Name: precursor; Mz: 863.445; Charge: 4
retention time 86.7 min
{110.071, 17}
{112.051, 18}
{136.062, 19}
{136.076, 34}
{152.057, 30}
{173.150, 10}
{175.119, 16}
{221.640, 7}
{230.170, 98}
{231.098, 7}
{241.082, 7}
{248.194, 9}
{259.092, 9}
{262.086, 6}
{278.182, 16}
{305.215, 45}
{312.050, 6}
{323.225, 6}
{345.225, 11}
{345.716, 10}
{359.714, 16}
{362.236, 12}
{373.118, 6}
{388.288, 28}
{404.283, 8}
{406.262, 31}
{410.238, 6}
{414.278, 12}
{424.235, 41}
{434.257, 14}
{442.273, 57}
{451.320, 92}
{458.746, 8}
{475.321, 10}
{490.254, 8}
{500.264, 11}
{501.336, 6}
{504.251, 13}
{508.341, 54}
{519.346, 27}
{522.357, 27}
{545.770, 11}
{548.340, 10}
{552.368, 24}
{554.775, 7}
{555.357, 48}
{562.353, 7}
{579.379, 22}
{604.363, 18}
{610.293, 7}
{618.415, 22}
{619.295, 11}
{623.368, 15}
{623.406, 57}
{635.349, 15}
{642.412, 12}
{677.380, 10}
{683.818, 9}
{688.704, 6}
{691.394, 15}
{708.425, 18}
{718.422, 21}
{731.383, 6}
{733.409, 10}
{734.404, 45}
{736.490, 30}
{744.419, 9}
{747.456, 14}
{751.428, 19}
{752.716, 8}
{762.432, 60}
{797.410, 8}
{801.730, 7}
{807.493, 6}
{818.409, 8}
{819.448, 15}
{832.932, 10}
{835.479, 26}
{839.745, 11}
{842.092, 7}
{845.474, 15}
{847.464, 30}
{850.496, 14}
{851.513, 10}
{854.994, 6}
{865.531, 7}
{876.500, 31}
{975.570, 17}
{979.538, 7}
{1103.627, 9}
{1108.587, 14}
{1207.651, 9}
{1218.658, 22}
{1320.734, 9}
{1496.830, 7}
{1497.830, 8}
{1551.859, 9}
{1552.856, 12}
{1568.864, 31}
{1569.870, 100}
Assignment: [+304.2071]-HLYEC[+57.0215]TEEENDNSLEK[+304.2071]DIATK[+304.2071]
Probability correct: 0.99
Modified residues: a TMTpro tag on the N-terminus, carbamidomethylation on C5, a TMTpro tag on K16 and a TMTpro tag on K21 | Calculated monoisotopic mass: 3449.7442 Da | Intensity explained: 33% | Species: Homo sapiens | Neutral mass: 3449.751 Da | Residues the ladder does not order: E9-E15
Peaks accounted for:
imm H	110.071
imm Y	136.076
b1²⁺	221.640
b2²⁺	278.182
cleaved tag	305.215
b3²⁺	359.714
a1	414.278
b4²⁺	424.235
b1	442.273
y1	451.320
b5²⁺	504.251
b6-H2O²⁺	545.770
y2	552.368
b6²⁺	554.775
b2	555.357
b7-H2O²⁺	610.293
b7²⁺	619.295
y3	623.406
y6²⁺	642.412
int(EK[+304.2071]D)	677.380
b8²⁺	683.818
b3	718.422
y4	736.490
b4	847.464
y5	851.513

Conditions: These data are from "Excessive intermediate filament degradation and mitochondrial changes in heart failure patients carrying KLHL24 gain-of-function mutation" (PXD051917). The biological source of the sample is Homo sapiens. Digestion: trypsin. Spectra were acquired by HCD fragmentation; the instrument was Orbitrap Exploris 480.